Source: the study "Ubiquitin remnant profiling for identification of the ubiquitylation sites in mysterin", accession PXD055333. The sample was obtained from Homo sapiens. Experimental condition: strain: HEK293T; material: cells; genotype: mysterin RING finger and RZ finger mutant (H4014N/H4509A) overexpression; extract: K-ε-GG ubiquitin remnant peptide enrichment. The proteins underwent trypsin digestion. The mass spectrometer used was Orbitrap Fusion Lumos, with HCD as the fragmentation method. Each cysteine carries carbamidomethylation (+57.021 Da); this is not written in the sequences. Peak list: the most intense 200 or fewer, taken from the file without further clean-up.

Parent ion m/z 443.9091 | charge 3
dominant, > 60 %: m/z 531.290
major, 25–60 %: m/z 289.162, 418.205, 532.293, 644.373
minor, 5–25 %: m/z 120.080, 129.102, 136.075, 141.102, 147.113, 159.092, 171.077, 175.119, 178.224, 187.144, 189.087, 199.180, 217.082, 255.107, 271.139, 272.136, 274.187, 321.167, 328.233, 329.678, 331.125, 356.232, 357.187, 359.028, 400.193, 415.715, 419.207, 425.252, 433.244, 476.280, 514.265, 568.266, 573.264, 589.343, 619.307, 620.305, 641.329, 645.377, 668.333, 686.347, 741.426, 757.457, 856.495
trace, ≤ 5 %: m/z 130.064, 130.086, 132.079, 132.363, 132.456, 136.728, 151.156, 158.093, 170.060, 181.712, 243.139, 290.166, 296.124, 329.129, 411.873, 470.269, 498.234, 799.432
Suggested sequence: TDNK(gg)LLLENR
Est. probability: 99%
Formula: C55H96N18O20; Precursor error: +0.5 ppm; Share of listed intensity explained: 60%; Cleavages seen: 8 of 9; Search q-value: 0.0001; Protein: Protein pelota homolog (PELO, Q9BRX2); Taxon: Homo sapiens; Order not fixed by the main ion series: T1-D2
Annotated peaks:
y4 531.290
y3 418.205
y5 644.373
y2 289.162
y4 isotope 532.293
y1 175.119
y5 isotope 645.377
b2 217.082
b5 686.347
b4 573.264
y6 757.457
y2-NH3 272.136
a2 189.087
y3-H2O 400.193
y3 isotope 419.207
y4-NH3 514.265
internal K(gg)L 356.232
b3 331.125
internal NK(gg) 357.187
b5-H2O 668.333
internal K(gg)L-CO 328.233
y1-NH3 158.093
internal NK(gg)L 470.269
b6 799.432
y2 isotope 290.166